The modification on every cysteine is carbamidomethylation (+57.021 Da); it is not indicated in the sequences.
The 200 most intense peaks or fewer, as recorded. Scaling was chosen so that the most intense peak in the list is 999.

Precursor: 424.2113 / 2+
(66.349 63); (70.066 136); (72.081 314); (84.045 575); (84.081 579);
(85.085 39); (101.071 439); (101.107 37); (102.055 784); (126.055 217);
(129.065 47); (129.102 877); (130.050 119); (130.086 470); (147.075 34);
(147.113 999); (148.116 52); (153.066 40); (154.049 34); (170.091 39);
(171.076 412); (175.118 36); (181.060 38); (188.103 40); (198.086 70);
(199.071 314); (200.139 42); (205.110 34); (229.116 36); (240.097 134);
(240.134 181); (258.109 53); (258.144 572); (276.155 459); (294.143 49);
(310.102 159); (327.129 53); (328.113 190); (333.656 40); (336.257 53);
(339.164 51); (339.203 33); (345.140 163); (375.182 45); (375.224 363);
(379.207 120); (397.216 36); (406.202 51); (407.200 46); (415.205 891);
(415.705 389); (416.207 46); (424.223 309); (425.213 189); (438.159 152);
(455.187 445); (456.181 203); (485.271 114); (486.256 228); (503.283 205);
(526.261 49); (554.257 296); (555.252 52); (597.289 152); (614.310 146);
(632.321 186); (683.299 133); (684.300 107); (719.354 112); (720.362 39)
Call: QSEQVEK
Match confidence: almost certain
Alternative assignments: -
Formula: C34H58N10O15; Calculated mass: 846.4083 Da; Error: -0.3 ppm; Bonds covered: 6 of 6; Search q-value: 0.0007
Annotated peaks:
ion	m/z
y(1)	147.113
y(2)	276.155
y(3)	375.224
y(4)	503.283
y(5)	632.321
y(6)	719.354
b(3)	345.140
y(1)-H2O	129.102
y(1)-NH3	130.086
y(2)-H2O	258.144
y(4)-H2O	485.271
y(4)-NH3	486.256
y(5)-H2O	614.310
b(2)-H2O	198.086
b(2)-NH3	199.071
b(3)-H2O	327.129
b(3)-NH3	328.113
b(4)-H2O	455.187
b(5)-H2O	554.257
b(6)-H2O	683.299
a(1)	101.071
a(2)	188.103
precursor-H2O(2+)	415.205
internal-VE	229.116
internal-EQ-H2O	240.097
internal-EQ	258.109
imm V	72.081
imm E-H2O	84.045
imm K-NH3	84.081
imm K	101.107
imm E	102.055
imm K-NH3 iso1	85.085
y(1) iso1	148.116
precursor-H2O(2+) iso1	415.705
precursor-H2O(2+) iso2	416.207
b(6)-H2O iso1	684.300
y(6) iso1	720.362

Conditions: Organisms in this study: Macaca mulatta and Rattus norvegicus. Conditions of this sample: material: dorsolateral prefrontal cortex; time: 19.5 years of age; age group: aged, low tau phosphorylation; extract: heat-stable fraction, TiO2 phosphopeptide enrichment. Protease: trypsin. Spectra were acquired on Q Exactive.